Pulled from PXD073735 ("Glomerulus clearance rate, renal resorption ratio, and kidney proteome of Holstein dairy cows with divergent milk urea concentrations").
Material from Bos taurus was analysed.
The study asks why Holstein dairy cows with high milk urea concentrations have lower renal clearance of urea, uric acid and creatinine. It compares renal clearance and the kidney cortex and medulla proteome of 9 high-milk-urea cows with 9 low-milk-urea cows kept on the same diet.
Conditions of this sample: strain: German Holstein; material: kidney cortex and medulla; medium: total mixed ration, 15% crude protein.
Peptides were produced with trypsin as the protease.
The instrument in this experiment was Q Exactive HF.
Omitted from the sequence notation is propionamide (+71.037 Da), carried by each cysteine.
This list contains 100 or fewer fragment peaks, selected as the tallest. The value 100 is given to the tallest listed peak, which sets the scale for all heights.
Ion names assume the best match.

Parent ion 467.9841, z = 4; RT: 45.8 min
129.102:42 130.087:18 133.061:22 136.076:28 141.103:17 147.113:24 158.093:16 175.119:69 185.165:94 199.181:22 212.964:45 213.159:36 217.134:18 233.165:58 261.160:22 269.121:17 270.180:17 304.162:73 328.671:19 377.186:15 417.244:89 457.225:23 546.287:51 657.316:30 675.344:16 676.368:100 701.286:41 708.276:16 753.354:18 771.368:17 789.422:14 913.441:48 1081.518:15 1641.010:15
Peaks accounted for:
y_1 175.12
y_2 304.16
y_3 417.24
y_4 546.29
b_2 213.16
b_8 913.44
b_8^2 457.23
b_10 1081.52
y_1-NH3 158.09
y_5-NH3 657.32
y_5-H2O^2 328.67
y_6-NH3 771.37
a_2 185.17
immonium Y 136.08
Assignment: IVYGHLDDPANQEIER
Posterior probability: 90%
Formula: C81H125N23O28; Monoisotopic mass: 1867.9064 Da; Precursor error: +0.5 ppm; Intensity explained: 52%; Bonds covered: 7 of 15; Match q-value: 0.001; Source protein: Aconitate hydratase, mitochondrial (ACO2, P20004); Protein's organism: Bos taurus; Neutral mass: 1867.907 Da; Stretches of unproven order: I1-V2, Y3-D8, P9-A10, N11-Q12